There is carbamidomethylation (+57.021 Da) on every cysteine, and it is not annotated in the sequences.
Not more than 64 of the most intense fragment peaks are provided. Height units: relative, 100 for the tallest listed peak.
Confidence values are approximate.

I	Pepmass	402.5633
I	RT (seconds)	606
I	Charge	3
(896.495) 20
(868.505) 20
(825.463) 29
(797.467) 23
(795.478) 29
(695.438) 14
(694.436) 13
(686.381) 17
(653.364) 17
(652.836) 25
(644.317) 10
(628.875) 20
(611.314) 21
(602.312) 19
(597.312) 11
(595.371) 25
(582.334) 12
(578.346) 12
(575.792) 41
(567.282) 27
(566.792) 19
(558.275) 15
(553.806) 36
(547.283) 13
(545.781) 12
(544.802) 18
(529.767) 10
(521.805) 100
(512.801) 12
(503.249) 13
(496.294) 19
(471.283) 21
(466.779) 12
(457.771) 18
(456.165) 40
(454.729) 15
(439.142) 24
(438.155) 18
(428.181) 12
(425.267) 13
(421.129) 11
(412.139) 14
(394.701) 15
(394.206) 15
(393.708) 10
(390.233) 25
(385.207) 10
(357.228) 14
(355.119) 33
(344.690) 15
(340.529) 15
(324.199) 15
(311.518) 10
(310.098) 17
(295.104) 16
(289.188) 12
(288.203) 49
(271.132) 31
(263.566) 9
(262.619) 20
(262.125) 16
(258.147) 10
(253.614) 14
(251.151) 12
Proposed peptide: VSSHTVVAHIR [0.99]
Molecular formula: C52H88N18O15 | Error: +0.3 ppm | Matched intensity: 23% | Backbone bonds with an ion: 9 of 10 | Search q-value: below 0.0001 | Taxon: Myxococcus xanthus
Annotated peaks:
- 288.203: y2
- 553.806: y10(2+)
- 795.478: y7
- 595.371: y5
- 611.314: b6
- 496.294: y4
- 544.802: y10-H2O(2+)
- 457.771: y8-H2O(2+)
- 340.529: y9(3+)
- 425.267: y3
- 694.436: y6
- 578.346: y5-NH3
- 466.779: y8(2+)
- 311.518: y8(3+)
Probable co-eluting peptide: CGHTITVRPAGATAAK, charge 4, m/z 403.47; its peaks: y3 289.188, b3 355.119, y4 390.233, b4 456.165, y8 686.381

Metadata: The sample originates from Myxococcus xanthus DK 1622. Sample conditions: strain: DK1622 background; material: cells. Proteolytic enzyme: trypsin. Mass spectrometer Orbitrap Exploris 480, fragmentation HCD.